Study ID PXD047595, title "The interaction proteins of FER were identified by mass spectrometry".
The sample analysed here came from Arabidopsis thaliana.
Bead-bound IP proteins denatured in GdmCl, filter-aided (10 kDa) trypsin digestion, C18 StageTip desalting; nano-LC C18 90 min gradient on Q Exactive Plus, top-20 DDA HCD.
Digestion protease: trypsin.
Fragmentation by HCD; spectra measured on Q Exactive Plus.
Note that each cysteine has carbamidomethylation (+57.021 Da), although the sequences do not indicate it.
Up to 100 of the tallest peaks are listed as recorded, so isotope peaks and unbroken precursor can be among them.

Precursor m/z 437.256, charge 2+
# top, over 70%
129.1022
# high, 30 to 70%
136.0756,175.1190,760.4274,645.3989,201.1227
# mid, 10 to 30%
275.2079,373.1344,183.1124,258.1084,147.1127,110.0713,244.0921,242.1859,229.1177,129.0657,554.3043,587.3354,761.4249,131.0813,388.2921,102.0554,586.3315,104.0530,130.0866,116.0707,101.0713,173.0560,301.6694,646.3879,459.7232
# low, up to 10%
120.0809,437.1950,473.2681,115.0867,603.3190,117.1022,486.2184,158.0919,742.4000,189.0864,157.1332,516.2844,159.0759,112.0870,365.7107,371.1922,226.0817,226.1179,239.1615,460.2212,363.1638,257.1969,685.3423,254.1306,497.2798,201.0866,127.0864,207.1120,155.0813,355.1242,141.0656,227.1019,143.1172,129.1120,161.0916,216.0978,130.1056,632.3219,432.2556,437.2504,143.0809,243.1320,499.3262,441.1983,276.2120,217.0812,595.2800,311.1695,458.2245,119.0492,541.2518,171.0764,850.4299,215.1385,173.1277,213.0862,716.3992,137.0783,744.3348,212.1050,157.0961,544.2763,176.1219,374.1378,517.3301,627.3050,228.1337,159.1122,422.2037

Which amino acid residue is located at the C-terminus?
Lysine (K)

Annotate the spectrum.
imm E at 102.06, y1-H2O at 129.10, y1-NH3 at 130.09, y1-H2O iso1 at 130.11, y1 at 147.11, a2 at 201.12, b2 at 229.12, internal-DGA at 244.09, y2-H2O at 257.20, internal-GAE at 258.11, y2 at 275.21, y2 iso1 at 276.21, internal-GAEL at 371.19, internal-DGAE at 373.13, internal-DGAE iso1 at 374.14, y3 at 388.29, a5 at 458.22, b5 at 486.22, y4-H2O at 499.33, y4 at 517.33, y6 at 645.40, y7-H2O at 742.40, y7 at 760.43, y7 iso1 at 761.42

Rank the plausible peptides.
IDGAELKK
Reliability: 0.95
Other candidates: IDQELKK (0.05)

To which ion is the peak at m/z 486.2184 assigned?
mz=486.2184; ion=b5; description=the first 5 residues (IDGAE), charge 1+

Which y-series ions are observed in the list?
y1, y2, y3, y4, y6 and y7.

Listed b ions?
b2 and b5.